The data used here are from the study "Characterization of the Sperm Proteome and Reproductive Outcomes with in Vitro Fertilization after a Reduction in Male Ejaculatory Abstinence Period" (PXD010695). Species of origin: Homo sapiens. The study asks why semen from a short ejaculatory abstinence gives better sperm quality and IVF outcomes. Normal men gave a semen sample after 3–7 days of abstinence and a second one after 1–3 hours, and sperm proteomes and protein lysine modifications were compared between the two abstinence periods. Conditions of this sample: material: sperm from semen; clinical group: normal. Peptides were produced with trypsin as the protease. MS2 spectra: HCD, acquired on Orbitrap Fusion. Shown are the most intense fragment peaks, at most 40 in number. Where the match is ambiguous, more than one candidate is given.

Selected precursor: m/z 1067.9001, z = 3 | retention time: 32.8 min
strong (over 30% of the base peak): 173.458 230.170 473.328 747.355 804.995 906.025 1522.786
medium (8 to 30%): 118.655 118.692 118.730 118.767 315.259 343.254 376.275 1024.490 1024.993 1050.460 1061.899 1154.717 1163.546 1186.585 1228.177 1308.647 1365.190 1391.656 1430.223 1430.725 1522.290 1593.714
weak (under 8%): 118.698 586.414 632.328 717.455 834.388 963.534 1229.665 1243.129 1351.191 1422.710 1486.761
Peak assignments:
| m/z | ion |
|---|---|
| 376.275 | y1 |
| 473.328 | y2 |
| 586.414 | y3 |
| 717.455 | y4 |
| 1154.717 | y8 |
| 804.995 | y12^2+ |
| 906.025 | y14^2+ |
| 963.534 | y15^2+ |
| 1228.177 | y20^2+ |
| 1430.223 | y23^2+ |
| 343.254 | b1 |
| 632.328 | b3 |
| 747.355 | b4 |
| 834.388 | b5 |
| 1050.460 | b7 |
| 1163.546 | b8 |
| 1391.656 | b10 |
| 1593.714 | b12 |
| 1024.490 | b16^2+ |
| 1186.585 | b19^2+ |
| 1243.129 | b20^2+ |
| 1308.647 | b21^2+ |
| 1365.190 | b22^2+ |
| 315.259 | a1 |
| 1061.899 | precursor-18^3+ |
| 230.170 | cleaved tag |
| 1024.993 | b16^2+ isotope |
| 1430.725 | y23^2+ isotope |
Ranked matches:
* [+229.1629]-IC[+57.0215]EDSSELLDSDALNRPLNIMIPK[+229.1629] (prob. 99%)
PTMs: a TMT 6/10/11-plex tag on the N-terminus, carbamidomethylation on C2 and a TMT 6/10/11-plex tag on K24; Formula: C132[13C]8H235N33[15N]2O45S2; Monoisotopic mass: 3200.6827 Da; Mass error: -1.3 ppm; Explained intensity: 78%; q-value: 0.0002; Protein's organism: Homo sapiens; Order taken from the database: C2-E3, S6-E7, S11-D12, A13-R16, P17-N19